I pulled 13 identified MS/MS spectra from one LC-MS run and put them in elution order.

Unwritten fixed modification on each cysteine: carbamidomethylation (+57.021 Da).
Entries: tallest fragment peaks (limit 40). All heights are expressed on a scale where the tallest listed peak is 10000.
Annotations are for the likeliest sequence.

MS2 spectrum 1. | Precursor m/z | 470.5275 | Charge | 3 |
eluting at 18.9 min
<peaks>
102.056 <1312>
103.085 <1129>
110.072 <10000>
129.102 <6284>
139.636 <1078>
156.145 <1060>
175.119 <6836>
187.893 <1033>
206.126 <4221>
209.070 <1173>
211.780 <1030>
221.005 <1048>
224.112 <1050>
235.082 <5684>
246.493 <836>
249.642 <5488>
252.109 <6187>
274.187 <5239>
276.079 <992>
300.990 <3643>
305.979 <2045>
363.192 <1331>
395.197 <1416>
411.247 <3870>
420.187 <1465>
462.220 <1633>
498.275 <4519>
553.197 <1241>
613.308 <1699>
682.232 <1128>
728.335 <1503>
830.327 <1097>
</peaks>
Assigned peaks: {"y1 +R": 175.119, "y2 +V": 274.187, "y3 +H": 411.247, "y3++": 206.126, "y4 +S": 498.275, "y4++": 249.642, "y5 +D": 613.308, "y6 +D": 728.335, "b2 +NH": 252.109, "b5 +EGD": 553.197, "b6 +E": 682.232, "y7-H2O++": 420.187, "b2-NH3": 235.082, "a2": 224.112, "immonium E": 102.056, "immonium H": 110.072}
Best match: NHEGDEDDSHVR
Reliability: 0.99
Mods: none
Mass error: +0.2 ppm
Organism: Homo sapiens

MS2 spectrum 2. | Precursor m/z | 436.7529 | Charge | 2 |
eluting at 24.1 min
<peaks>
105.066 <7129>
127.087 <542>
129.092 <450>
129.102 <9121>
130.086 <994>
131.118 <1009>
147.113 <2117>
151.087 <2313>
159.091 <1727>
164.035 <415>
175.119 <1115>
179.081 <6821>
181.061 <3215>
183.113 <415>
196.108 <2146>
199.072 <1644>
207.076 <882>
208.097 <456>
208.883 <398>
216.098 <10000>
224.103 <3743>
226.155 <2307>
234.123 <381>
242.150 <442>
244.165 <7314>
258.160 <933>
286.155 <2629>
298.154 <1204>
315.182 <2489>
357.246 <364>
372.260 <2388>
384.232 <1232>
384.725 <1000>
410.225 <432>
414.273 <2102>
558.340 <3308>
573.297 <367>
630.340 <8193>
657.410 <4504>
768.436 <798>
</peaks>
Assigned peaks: {"y1 +K": 147.113, "y2 +P": 244.165, "y3 +K": 372.260, "y4 +W": 558.340, "y5 +V": 657.410, "b2 +SQ": 216.098, "y1-H2O": 129.102, "y1-NH3": 130.086, "y2-H2O": 226.155, "y6-NH3": 768.436, "y6-NH3++": 384.725, "b2-NH3": 199.072, "immonium W": 159.091}
Best match: SQVWKPK
Reliability: 0.99
Mods: none
Mass error: -0.4 ppm
Organism: Homo sapiens

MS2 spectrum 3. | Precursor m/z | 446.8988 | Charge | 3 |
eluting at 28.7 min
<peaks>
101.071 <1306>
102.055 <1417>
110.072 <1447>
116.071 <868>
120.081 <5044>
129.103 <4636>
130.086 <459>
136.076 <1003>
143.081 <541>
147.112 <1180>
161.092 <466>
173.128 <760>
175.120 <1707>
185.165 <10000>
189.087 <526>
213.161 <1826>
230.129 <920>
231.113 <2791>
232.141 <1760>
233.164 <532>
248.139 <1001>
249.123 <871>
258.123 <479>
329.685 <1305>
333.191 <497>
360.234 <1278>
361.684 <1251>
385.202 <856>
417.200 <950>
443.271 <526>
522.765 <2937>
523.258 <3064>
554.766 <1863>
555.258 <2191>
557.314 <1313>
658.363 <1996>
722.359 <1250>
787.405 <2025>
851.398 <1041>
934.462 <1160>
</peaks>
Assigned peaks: {"y1 +R": 175.120, "y2 +G": 232.141, "y3 +K": 360.234, "y6 +TNM[+15.9949]": 722.359, "y6++": 361.684, "y7 +E": 851.398, "b2 +LV": 213.161, "y4-CH4SO": 443.271, "y5-CH4SO": 557.314, "y6-CH4SO": 658.363, "y6-CH4SO++": 329.685, "y7-CH4SO": 787.405, "y7-H2O++": 417.200, "y9-H2O++": 554.766, "y9-NH3++": 555.258, "a2": 185.165, "immonium Q": 101.071, "immonium E": 102.055, "immonium F": 120.081}
Best match: LVQFETNM[+15.9949]KGR
Reliability: 0.99
Mods: oxidation on M8
Mass error: -1.2 ppm
Organism: Homo sapiens

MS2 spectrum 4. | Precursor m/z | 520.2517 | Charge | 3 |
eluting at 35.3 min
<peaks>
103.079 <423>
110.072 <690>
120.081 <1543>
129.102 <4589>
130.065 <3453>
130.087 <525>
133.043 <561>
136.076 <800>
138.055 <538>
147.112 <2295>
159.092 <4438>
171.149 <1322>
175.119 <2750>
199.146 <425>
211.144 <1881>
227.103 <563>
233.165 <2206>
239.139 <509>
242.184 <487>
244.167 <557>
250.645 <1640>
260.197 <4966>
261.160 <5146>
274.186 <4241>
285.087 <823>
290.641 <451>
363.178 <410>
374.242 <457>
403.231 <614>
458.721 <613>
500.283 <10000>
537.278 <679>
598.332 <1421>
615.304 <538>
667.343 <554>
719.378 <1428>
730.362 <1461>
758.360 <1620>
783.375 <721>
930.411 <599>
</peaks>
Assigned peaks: {"y1 +R": 175.119, "y2 +V": 274.186, "y3 +E": 403.231, "y4 +P": 500.283, "y4++": 250.645, "y5 +D": 615.304, "b2 +VV": 199.146, "b5 +REN": 598.332, "b6 +C": 758.360, "y6-H2O": 783.375, "a2": 171.149, "a6": 730.362, "PE internal": 227.103, "immonium C(cam)": 133.043, "immonium W": 159.092}
Best match: VVRENCWDPEVR
Reliability: 0.99
Mods: only the fixed ones
Mass error: -1.6 ppm
Organism: Homo sapiens

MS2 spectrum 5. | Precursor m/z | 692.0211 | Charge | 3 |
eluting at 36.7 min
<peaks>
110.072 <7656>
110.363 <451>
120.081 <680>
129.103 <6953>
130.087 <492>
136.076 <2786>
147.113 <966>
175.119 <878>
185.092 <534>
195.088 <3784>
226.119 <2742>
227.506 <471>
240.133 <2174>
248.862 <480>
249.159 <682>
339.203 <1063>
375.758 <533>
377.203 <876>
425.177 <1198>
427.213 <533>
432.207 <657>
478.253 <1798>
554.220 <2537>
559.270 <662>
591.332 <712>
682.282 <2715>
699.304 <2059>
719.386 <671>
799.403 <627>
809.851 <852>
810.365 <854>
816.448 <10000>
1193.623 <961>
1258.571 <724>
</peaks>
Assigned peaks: {"y1 +K": 147.113, "y3 +TE": 377.203, "y4 +T": 478.253, "y5 +L": 591.332, "y6 +Q": 719.386, "y7 +P": 816.448, "y10 +TYL": 1193.623, "b2 +HG": 195.088, "b4 +TE": 425.177, "b5 +E": 554.220, "b6 +Q": 682.282, "b7 +K": 810.365, "y1-H2O": 129.103, "y1-NH3": 130.087, "b8-H2O++": 432.207, "PQ internal": 226.119, "LPQ internal": 339.203, "immonium H": 110.072, "immonium Y": 136.076}
Best match: HGTEEQKATYLPQLTTEK
Reliability: 0.99
Mods: none
Mass error: +1.7 ppm
Organism: Homo sapiens

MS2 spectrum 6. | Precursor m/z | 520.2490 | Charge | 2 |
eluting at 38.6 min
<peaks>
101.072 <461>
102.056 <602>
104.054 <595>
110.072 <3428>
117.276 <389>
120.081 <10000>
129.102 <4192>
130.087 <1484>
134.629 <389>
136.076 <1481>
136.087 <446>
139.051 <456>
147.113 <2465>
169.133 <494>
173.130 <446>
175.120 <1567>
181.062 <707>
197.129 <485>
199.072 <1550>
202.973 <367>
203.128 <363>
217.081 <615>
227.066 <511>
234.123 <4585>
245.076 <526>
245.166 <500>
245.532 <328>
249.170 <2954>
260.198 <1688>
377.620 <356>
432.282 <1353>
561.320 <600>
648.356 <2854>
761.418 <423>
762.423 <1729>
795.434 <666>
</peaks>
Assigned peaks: {"y1 +K": 147.113, "y2 +L": 260.198, "y4 +AT": 432.282, "y5 +E": 561.320, "y6 +S": 648.356, "y7 +F": 795.434, "b2 +ED": 245.076, "y1-H2O": 129.102, "y1-NH3": 130.087, "b2-H2O": 227.066, "a1": 102.056, "a2": 217.081, "immonium F": 120.081}
Best match: EDFSEATLK
Reliability: 0.99
Mods: none
Mass error: -3.4 ppm
Organism: Homo sapiens

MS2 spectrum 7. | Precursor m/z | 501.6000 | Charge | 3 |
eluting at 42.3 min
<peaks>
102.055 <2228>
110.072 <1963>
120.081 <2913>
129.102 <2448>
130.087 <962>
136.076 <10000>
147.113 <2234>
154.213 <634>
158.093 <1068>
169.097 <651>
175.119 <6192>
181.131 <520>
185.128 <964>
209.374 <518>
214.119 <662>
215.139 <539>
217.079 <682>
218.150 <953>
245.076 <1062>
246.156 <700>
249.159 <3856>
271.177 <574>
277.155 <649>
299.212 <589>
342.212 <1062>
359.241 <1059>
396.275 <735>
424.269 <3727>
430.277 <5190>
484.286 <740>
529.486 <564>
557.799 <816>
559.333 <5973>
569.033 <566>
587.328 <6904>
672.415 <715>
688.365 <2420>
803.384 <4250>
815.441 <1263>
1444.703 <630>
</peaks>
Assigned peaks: {"y1 +R": 175.119, "y2 +A": 246.156, "y3 +L": 359.241, "y4 +A": 430.277, "y6 +EE": 688.365, "y7 +D": 803.384, "b4": 424.269, "b5 +Y": 587.328, "b7 +ID": 815.441, "y1-NH3": 158.093, "y3-NH3": 342.212, "a4": 396.275, "a5": 559.333, "PA internal": 169.097, "AL internal": 185.128, "DE internal": 245.076, "YI-CO internal": 249.159, "YI internal": 277.155, "immonium E": 102.055, "immonium Y": 136.076}
Best match: RPAVYIDEEALAR
Reliability: 0.90
Mods: none
Mass error: -7.1 ppm
Organism: Homo sapiens

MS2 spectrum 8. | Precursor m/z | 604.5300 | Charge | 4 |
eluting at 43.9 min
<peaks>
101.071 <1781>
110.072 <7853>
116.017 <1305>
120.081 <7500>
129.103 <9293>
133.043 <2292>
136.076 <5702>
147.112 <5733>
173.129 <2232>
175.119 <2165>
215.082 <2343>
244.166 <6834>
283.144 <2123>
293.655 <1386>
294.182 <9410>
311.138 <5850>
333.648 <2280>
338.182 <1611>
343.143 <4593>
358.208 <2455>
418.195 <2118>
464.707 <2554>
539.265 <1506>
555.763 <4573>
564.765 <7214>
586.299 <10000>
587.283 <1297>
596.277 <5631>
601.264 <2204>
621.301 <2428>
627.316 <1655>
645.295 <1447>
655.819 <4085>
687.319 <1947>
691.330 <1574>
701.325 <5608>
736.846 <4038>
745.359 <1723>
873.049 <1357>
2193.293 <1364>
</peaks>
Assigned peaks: {"y1 +K": 147.112, "y2 +P": 244.166, "y3 +N": 358.208, "y5 +PM": 586.299, "y5++": 293.655, "y15+++": 596.277, "b3 +ISH": 338.182, "b10++": 564.765, "b11++ +L": 621.301, "b12++ +C": 701.325, "b13++ +A": 736.846, "y1-H2O": 129.103, "b10-H2O++": 555.763, "a2": 173.129, "NPM internal": 343.143, "immonium Q": 101.071, "immonium H": 110.072, "immonium F": 120.081, "immonium C(cam)": 133.043}
Best match: ISHGFSMRPDLCAQDNPMNPK
Reliability: 0.99
Mods: only the fixed ones
Mass error: -0.9 ppm
Organism: Homo sapiens

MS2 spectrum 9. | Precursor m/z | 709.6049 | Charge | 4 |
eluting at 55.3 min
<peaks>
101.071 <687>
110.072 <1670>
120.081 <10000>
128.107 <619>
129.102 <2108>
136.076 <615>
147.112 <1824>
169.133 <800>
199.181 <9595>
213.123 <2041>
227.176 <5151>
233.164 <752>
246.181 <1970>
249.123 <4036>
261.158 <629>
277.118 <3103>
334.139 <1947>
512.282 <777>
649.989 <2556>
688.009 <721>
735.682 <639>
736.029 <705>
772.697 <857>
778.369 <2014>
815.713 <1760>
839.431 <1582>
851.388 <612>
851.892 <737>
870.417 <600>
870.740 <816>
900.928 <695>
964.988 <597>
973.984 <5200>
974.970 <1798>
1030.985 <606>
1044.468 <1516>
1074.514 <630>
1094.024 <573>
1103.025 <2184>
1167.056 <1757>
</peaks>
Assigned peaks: {"y1 +K": 147.112, "y2 +V": 246.181, "y4 +HE": 512.282, "y13++": 839.431, "y16++ +PGD": 973.984, "y17++ +N": 1030.985, "y18++ +S": 1074.514, "y19++ +G": 1103.025, "y19+++": 735.682, "y21++ +GA": 1167.056, "y21+++": 778.369, "y23+++ +FE": 870.417, "b2 +LL": 227.176, "y1-H2O": 129.102, "y16-H2O++": 964.988, "y19-H2O++": 1094.024, "a2": 199.181, "LF-CO internal": 233.164, "FE-CO internal": 249.123, "LF internal": 261.158, "FE internal": 277.118, "FEG internal": 334.139, "immonium H": 110.072, "immonium F": 120.081}
Best match: LLFEGAGSNPGDKTLEDRFFEHEVK
Reliability: 0.90
Mods: none
Mass error: +1.0 ppm
Organism: Homo sapiens

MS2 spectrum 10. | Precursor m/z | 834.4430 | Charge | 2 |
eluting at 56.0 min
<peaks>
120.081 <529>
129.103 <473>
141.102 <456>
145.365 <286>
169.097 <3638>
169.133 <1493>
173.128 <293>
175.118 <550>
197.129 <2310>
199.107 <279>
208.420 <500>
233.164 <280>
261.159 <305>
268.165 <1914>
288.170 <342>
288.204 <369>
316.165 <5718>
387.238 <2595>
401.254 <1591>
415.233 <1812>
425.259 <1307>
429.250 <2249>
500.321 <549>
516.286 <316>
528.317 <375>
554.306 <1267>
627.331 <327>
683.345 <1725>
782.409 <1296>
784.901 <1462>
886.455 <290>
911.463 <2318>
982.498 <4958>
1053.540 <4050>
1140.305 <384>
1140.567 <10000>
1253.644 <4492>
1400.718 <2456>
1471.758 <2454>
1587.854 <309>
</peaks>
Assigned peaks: {"y1 +R": 175.118, "y2 +L": 288.204, "y3 +H": 425.259, "y4 +E": 554.306, "y5 +E": 683.345, "y6 +V": 782.409, "y7 +E": 911.463, "y8 +A": 982.498, "y9 +A": 1053.540, "y10 +S": 1140.567, "y11 +L": 1253.644, "y11++": 627.331, "y12 +F": 1400.718, "y13 +A": 1471.758, "y14++ +P": 784.901, "b2 +VP": 197.129, "b3 +A": 268.165, "b4 +F": 415.233, "b5 +L": 528.317, "b9": 886.455, "a2": 169.133, "a4": 387.238, "a5": 500.321, "PA-CO internal": 141.102, "PA internal": 169.097, "FL-CO internal": 233.164, "FL internal": 261.159, "PAF internal": 316.165, "PAFL internal": 429.250, "immonium F": 120.081}
Best match: VPAFLSAAEVEEHLR
Reliability: 0.99
Mods: none
Mass error: +2.1 ppm
Organism: Homo sapiens

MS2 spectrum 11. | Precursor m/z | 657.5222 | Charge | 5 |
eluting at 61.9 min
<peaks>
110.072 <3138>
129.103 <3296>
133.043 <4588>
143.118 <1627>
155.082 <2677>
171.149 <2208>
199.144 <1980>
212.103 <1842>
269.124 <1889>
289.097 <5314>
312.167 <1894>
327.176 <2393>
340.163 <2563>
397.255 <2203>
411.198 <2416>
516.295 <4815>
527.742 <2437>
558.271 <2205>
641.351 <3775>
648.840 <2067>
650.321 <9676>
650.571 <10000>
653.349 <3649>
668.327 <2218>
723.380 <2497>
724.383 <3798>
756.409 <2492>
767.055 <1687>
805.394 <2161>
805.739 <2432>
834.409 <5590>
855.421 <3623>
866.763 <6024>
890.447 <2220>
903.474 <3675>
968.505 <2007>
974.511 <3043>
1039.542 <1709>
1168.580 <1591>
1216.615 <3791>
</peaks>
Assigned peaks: {"y5": 516.295, "y6 +H": 653.349, "y6++": 327.176, "y7 +A": 724.383, "y8 +M": 855.421, "y9 +L": 968.505, "y10 +A": 1039.542, "y11 +E": 1168.580, "y12++ +K": 648.840, "y18+++": 641.351, "y20+++ +MD": 723.380, "y21+++ +M": 767.055, "y22+++ +D": 805.394, "y23+++ +S": 834.409, "y24+++ +P": 866.763, "y25+++ +A": 890.447, "b3 +AGC": 289.097, "b7-H2O": 668.327, "VV-CO internal": 171.149, "VV internal": 199.144, "immonium H": 110.072, "immonium C(cam)": 133.043}
Best match: AGCQVVAPSDMMDGRVEAIKEALMAHGLGNR
Reliability: 0.99
Mods: only the fixed ones
Mass error: +0.5 ppm
Organism: Homo sapiens

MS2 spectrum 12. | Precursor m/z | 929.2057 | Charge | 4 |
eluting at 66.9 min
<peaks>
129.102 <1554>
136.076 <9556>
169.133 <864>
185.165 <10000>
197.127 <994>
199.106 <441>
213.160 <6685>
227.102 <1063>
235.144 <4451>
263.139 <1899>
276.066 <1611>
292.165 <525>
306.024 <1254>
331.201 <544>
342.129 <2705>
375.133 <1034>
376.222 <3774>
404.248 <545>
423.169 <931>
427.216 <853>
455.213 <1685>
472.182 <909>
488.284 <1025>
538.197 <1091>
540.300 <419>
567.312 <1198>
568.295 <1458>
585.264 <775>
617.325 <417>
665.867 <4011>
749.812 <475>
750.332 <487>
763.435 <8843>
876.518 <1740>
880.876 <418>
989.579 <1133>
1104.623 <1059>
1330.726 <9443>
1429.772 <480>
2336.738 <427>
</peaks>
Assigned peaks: {"y3 +KEK": 404.248, "y4 +Y": 567.312, "y6 +PV": 763.435, "y7 +L": 876.518, "y9 +DL": 1104.623, "y11 +PE": 1330.726, "y11++": 665.867, "b2 +LV": 213.160, "b3 +Y": 376.222, "y1-H2O": 129.102, "a2": 185.165, "PV-CO internal": 169.133, "PV internal": 197.127, "PE-CO internal": 199.106, "PE internal": 227.102, "VY-CO internal": 235.144, "VY internal": 263.139, "CD internal": 276.066, "YK internal": 292.165, "PED internal": 342.129, "VCD internal": 375.133, "YVC internal": 423.169, "PEDL internal": 455.213, "VCDP internal": 472.182, "PVYK internal": 488.284, "YVCD internal": 538.197, "PEDLL internal": 568.295, "PVYKE internal": 617.325, "immonium Y": 136.076}
Best match: LVYVCDPVLGDKWDGEGSMYVPEDLLPVYKEK
Reliability: 0.90
Mods: only the fixed ones
Mass error: -2.9 ppm
Organism: Homo sapiens

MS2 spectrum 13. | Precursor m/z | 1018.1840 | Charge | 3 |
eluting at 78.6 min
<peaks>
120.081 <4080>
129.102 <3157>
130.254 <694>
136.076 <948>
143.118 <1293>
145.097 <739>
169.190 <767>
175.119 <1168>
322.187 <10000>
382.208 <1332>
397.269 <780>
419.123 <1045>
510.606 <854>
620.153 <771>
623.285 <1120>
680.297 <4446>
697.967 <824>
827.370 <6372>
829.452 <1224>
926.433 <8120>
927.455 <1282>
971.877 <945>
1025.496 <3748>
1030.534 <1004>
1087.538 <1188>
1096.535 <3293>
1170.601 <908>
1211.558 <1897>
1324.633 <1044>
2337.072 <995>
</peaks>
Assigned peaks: {"y1 +R": 175.119, "y2 +F": 322.187, "y5 +GED": 623.285, "y6 +G": 680.297, "y7 +F": 827.370, "y8 +V": 926.433, "y9 +V": 1025.496, "y10 +A": 1096.535, "y11 +D": 1211.558, "y12 +L": 1324.633, "b9": 1030.534, "b10 +G": 1087.538, "a2": 143.118, "VGPQ internal": 382.208, "CEE internal": 419.123, "immonium F": 120.081}
Best match: AVCEETLKVGPQVGLFLDAVVFGGEDFR
Reliability: 0.90
Mods: only the fixed ones
Mass error: -2.4 ppm
Organism: Homo sapiens

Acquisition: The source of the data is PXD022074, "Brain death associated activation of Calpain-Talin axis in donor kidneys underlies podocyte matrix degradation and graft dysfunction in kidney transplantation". organism=Homo sapiens. Conditions of this sample: run type: fraction series; material: kidney cortex biopsy, pooled; fraction: gel slice 16. Proteolytic enzyme: trypsin. Note that the instrument was Q Exactive HF.